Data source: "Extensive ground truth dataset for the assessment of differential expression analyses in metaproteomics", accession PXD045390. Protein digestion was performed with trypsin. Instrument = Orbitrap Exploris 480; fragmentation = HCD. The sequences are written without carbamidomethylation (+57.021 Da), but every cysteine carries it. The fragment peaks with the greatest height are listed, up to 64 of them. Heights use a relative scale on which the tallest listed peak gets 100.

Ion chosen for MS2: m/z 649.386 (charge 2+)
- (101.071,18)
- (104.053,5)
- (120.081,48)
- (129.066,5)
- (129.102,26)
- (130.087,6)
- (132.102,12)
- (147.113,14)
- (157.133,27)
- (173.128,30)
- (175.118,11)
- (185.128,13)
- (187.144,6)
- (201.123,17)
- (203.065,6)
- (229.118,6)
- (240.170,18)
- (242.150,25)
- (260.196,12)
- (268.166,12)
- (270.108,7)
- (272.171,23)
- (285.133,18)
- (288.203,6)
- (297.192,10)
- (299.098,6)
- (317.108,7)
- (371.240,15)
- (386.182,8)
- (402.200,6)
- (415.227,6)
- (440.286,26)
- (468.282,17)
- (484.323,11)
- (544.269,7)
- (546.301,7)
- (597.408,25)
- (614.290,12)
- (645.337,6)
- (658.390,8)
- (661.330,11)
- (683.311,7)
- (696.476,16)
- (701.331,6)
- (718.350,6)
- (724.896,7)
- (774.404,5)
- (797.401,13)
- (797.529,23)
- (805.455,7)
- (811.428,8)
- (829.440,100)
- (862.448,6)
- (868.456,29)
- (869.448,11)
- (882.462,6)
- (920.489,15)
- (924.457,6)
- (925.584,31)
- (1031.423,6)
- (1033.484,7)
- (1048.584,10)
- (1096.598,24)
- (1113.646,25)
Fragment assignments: 175.118 (y_1 +R), 272.171 (y_2 +P), 371.240 (y_3 +V), 484.323 (y_4 +L), 597.408 (y_5 +L), 696.476 (y_6 +V), 797.529 (y_7 +T), 925.584 (y_8 +Q), 1113.646 (y_10 +GM), 185.128 (b_2 +AL), 242.150 (b_3 +G), 157.133 (a_2), 101.071 (imm Q), 104.053 (imm M)
Leading candidate: ALGMQTVLLVPR
P(correct): 99%
Modified residues: none | Calculated monoisotopic mass: 1296.7588 Da | Intensity explained: 29% | Bond coverage: 10 of 11 | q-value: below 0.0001 | Neutral mass: 1296.757 Da
Likely also present: FHTIDSQSDLDTALKDFGGQGVLK [z=4] - 147.113 (y_1), 260.196 (y_2), 285.133 (b_2), 386.182 (b_3), 614.290 (b_5), 658.390 (y_7), 805.455 (y_8), 920.489 (y_9), 1048.584 (y_10)